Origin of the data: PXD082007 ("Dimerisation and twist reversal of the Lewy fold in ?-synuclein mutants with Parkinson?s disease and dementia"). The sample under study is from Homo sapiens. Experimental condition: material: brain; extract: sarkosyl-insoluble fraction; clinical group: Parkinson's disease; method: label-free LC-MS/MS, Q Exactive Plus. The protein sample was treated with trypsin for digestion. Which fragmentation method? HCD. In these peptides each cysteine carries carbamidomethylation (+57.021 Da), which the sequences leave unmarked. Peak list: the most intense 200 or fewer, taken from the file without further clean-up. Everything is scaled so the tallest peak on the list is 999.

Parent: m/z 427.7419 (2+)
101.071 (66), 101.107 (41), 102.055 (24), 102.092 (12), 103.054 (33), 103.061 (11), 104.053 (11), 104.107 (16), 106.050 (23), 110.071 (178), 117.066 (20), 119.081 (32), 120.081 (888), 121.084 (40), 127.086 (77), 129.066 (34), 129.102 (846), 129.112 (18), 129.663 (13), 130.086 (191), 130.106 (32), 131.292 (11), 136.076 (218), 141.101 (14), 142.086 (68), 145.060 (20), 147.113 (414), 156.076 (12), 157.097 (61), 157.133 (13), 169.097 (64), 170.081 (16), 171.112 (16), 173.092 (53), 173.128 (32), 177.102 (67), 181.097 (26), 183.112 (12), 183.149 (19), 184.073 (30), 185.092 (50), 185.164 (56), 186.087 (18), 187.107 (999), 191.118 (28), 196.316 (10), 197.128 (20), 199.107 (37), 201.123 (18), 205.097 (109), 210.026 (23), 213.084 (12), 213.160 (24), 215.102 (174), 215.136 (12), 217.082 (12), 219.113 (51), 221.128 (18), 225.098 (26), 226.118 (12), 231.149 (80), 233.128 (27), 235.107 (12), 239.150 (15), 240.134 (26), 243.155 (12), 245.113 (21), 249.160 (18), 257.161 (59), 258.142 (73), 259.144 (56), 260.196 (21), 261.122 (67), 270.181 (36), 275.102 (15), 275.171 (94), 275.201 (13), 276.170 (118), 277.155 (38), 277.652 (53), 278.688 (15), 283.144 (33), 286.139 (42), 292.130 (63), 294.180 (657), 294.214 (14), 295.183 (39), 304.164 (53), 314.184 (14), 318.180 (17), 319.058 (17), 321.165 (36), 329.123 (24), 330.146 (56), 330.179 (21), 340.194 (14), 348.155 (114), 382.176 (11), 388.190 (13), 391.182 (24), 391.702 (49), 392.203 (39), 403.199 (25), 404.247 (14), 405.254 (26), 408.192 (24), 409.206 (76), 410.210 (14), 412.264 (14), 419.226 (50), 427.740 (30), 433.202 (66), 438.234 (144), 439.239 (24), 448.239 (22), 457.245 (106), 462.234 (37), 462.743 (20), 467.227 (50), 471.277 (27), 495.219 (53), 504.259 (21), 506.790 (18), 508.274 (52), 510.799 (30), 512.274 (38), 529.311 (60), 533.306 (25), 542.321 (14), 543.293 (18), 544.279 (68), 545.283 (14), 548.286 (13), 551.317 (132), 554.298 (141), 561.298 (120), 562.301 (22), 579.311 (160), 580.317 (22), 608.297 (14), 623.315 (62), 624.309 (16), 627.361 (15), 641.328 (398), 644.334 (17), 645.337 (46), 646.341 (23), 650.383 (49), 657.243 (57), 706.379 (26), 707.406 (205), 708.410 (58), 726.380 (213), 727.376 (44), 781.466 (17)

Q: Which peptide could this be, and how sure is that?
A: KFAVDFK, 95%

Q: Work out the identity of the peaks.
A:
- a1, 101.107
- immonium F, 120.081
- immonium F M+1, 121.084
- y1-H2O, 129.102
- y1-NH3, 130.086
- y1, 147.113
- b2, 276.170
- y2-NH3, 277.155
- int. AVD, 286.139
- y2, 294.180
- y2 M+1, 295.183
- int. FAV, 318.180
- b3-NH3, 330.179
- y3, 409.206
- y3 M+1, 410.210
- p-NH3^2, 419.226
- p^2, 427.740
- y4, 508.274
- a5, 533.306
- b5-H2O, 543.293
- b5-NH3, 544.279
- b5-NH3 M+1, 545.283
- b5, 561.298
- b5 M+1, 562.301
- y5, 579.311
- y5 M+1, 580.317
- y6, 726.380
Probably mixed in: FGVIYQK, 2+, precursor 427.74. Ions: b2 205.097, y2 275.171, b3 304.164, y3 438.234, y4 551.317, y5 650.383, y6 707.406